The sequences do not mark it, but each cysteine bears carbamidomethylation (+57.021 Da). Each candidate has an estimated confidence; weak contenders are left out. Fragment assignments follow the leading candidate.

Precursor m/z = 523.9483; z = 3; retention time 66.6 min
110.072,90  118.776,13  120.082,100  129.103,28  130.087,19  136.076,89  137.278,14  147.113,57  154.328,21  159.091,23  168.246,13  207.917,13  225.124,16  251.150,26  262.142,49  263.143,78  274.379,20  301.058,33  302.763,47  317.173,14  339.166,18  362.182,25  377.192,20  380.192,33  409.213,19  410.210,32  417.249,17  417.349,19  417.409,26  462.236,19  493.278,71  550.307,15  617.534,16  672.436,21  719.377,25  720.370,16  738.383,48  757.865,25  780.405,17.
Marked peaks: {"y1 +K": 147.113, "y3 +WE": 462.236, "y5 +YL": 738.383, "b2 +HL": 251.150, "b3 +E": 380.192, "b4 +L": 493.278, "b6 +PE": 719.377, "y1-H2O": 129.103, "y1-NH3": 130.087, "y5-H2O": 720.370, "b3-H2O": 362.182, "immonium H": 110.072, "immonium Y": 136.076, "immonium W": 159.091}
ID: HLELPEIYLWEK
Match probability: 99%
Mass error: -0.5 ppm
Intensity explained: 46%
Cleavages seen: 7 of 11
Protein's organism: Drosophila melanogaster
Order not fixed by the main ion series: H1-L2, P5-E6, Y8-L9, W10-E11

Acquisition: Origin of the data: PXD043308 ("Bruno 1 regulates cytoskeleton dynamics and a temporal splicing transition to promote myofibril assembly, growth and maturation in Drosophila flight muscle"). The sample material stems from Drosophila melanogaster. The sample: material: flight muscle. The protease here was trypsin. Instrument: Q Exactive HF (fragmentation by HCD).